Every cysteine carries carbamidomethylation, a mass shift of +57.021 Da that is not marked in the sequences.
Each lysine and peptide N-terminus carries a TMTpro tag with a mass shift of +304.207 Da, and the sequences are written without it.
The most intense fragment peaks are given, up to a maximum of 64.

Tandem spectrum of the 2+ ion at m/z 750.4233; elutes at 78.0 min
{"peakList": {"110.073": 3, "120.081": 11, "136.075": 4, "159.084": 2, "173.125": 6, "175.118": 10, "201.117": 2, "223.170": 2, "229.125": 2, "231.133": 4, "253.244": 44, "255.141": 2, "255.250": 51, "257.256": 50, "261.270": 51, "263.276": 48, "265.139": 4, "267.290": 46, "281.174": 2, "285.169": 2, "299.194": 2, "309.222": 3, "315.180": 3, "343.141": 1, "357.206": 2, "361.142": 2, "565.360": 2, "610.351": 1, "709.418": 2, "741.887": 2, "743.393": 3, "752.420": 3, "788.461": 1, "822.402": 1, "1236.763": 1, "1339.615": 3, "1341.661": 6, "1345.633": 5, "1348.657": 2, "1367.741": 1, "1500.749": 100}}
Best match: MEGAEINK
How sure: 90%
Error: +0.7 ppm
Explained intensity: 1%
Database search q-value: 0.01
Protein match: Kinesin-like protein KIF2C (KIF2C, P70096)
Species: Cricetulus griseus
Precursor neutral mass: 1498.832 Da
Fragment ions: 565.360 (y2+) | 822.402 (b5+)

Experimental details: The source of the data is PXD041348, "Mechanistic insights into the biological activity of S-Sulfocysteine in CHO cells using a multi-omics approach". Species: Cricetulus griseus. Sample conditions: run type: fraction series; strain: CHO-K1 GS; material: cells; extract: tryptic peptides, high pH reversed-phase fraction; fraction: fraction 2. Protease for the digest: trypsin. Instrument for these spectra: timsTOF Pro.